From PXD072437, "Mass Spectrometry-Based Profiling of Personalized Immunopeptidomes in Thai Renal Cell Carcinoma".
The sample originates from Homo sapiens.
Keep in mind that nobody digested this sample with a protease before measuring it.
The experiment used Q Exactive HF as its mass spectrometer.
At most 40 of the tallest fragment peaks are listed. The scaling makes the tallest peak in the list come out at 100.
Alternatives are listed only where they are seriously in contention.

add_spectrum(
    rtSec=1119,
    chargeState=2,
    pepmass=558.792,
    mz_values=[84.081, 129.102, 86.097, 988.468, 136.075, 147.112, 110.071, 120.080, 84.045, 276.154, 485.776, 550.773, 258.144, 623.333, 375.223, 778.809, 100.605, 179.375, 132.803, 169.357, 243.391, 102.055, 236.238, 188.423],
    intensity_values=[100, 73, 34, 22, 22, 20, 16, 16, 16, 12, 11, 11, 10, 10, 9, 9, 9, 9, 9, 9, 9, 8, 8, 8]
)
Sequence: KSMFTFVEK
Reliability: very strong, 99%
PTMs: none
Elemental formula: C52H81N11O14S
Bond coverage: 5 of 8
Neutral mass: 1115.569 Da
Fragment matches: y1+ (147.112), y2+ (276.154), y3+ (375.223), y5+ (623.333), y8+ (988.468), y1-H2O+ (129.102), y2-H2O+ (258.144), Imm-E-H2O (84.045), Imm-K-NH3 (84.081), Imm-E (102.055), Imm-F (120.080)